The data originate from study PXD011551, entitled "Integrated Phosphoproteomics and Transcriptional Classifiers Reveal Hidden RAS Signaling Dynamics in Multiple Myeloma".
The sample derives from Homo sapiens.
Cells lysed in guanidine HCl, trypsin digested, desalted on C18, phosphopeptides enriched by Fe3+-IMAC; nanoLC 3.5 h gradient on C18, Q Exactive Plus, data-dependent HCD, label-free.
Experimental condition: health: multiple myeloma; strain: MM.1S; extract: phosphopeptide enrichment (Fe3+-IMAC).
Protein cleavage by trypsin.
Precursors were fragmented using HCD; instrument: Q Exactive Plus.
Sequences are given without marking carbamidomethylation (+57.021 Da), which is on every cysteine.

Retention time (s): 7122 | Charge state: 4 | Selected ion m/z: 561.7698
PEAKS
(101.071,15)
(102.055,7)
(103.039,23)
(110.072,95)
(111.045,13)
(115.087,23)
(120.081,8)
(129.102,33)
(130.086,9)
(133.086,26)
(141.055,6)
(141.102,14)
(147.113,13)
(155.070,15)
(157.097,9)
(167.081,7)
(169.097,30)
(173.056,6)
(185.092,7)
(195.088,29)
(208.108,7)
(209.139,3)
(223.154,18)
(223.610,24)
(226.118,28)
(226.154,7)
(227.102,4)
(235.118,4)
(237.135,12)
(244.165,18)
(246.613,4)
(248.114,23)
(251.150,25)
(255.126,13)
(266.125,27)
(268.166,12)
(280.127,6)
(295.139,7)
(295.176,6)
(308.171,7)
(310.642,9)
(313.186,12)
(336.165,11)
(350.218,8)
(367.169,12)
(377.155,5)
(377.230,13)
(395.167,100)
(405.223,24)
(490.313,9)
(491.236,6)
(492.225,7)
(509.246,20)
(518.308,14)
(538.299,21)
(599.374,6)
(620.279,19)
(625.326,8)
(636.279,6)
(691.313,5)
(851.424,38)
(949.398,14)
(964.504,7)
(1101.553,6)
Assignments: b4 at 395.167 | Imm-H at 110.072 | y8-98 at 851.424 | y1-18 at 129.102 | internal PA at 169.097 | b2 at 195.088 | internal PQ at 226.118 | b3 at 266.125 | internal HL at 251.150 | internal PAVH at 405.223 | b3-18 at 248.114 | y5-98 at 538.299 | b6 at 620.279 | y2 at 244.165 | internal HL-28 at 223.154 | Imm-Q at 101.071 | internal PA-28 at 141.102 | internal PAVHL at 518.308 | y8 at 949.398 | y1 at 147.113 | internal VH at 237.135 | y3-98 at 313.186 | internal PAV at 268.166 | y1-17 at 130.086 | b6^2 at 310.642 | y3-98^2 at 157.097 | internal VHL at 350.218 | y6-98 at 625.326 | y2-18 at 226.154 | internal SP-18 at 167.081 | b5 at 492.225 | internal SP at 185.092 | internal AVH at 308.171 | y9-98 at 964.504 | Imm-E at 102.055 | y5 at 636.279 | b7 at 691.313 | b4-18 at 377.155 | internal EP at 227.102 | b5^2 at 246.613 | internal VH-28 at 209.139
Best match: HGAEPQASPAVHLPESPQS[+79.9663]PK, firm, 99%
Modifications: phosphorylation on S19
Chemical formula: C94H147N28O34P
Error: +5.7 ppm
Intensity explained: 74%
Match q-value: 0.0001
Source protein: AT-rich interactive domain-containing protein 5A (ARID5A, Q03989)
Position in protein: 282-302
Species: Homo sapiens
Neutral mass: 2243.050 Da
Residues whose order the peaks leave open: H1-G2, S8-L13, P14-S16, P17-S19